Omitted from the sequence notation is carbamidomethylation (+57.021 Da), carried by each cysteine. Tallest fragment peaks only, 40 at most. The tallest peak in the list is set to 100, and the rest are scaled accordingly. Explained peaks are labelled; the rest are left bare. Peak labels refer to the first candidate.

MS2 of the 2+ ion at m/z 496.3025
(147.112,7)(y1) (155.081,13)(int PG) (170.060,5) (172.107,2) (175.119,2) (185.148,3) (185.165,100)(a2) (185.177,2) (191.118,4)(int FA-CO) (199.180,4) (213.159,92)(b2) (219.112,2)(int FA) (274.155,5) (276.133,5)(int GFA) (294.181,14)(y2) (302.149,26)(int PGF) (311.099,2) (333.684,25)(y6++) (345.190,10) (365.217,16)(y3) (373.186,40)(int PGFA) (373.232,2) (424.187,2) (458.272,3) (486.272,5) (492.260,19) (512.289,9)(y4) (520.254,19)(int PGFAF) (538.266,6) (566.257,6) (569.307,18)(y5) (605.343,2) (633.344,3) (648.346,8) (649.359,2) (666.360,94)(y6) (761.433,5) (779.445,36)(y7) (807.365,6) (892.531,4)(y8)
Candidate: VLLPGFAFK
Certainty: 99%
Modified residues: none
Molecular formula: C51H78N10O10
Theoretical neutral mass: 990.5902 Da
From protein: NADPH:quinone reductase (B9G79_01085, A0A1Z3N456)
Protein's organism: Bdellovibrio bacteriovorus
Observed mass: 990.590 Da
Residues the ladder does not order: none

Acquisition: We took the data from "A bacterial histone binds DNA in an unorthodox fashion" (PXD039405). The sample: organism: Bdellovibrio bacteriovorus; material: cells; extract: whole cell extract; method: Q Exactive, HCD, 120 min gradient. The protease here was trypsin. The data were collected using HCD fragmentation.